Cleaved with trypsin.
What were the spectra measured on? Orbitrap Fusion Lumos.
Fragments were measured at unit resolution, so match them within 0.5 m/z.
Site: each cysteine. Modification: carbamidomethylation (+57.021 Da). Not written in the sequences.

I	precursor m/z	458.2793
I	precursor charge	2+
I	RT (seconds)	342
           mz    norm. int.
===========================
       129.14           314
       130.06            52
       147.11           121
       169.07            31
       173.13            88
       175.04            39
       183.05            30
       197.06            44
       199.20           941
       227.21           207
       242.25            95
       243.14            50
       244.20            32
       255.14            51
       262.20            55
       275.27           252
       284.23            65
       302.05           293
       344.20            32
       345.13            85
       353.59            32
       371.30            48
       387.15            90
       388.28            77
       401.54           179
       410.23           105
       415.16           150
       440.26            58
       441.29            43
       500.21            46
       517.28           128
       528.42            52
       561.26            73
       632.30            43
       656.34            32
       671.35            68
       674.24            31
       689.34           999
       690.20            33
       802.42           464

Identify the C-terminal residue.
K, that is, lysine.

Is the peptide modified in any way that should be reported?
Modifications to report: none.

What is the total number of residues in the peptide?
8 residues.

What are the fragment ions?
y6	689.34
a2	199.20
y7	802.42
y1-H2O	129.14
y2	275.27
b2	227.21
y4	517.28
y1	147.11
y6(2+)	345.13
y3	388.28
y6-H2O	671.35
b3	284.23
y5	632.30
y6 13C	690.20

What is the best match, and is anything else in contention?
LLGDELKK, 99%

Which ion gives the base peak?
That's y6 at m/z 689.34, in other words the last 6 residues (GDELKK), charge 1+.

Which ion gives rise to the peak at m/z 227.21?
The peak at m/z 227.21 is b2: the first 2 residues (LL), charge 1+.

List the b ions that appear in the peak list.
b2 and b3.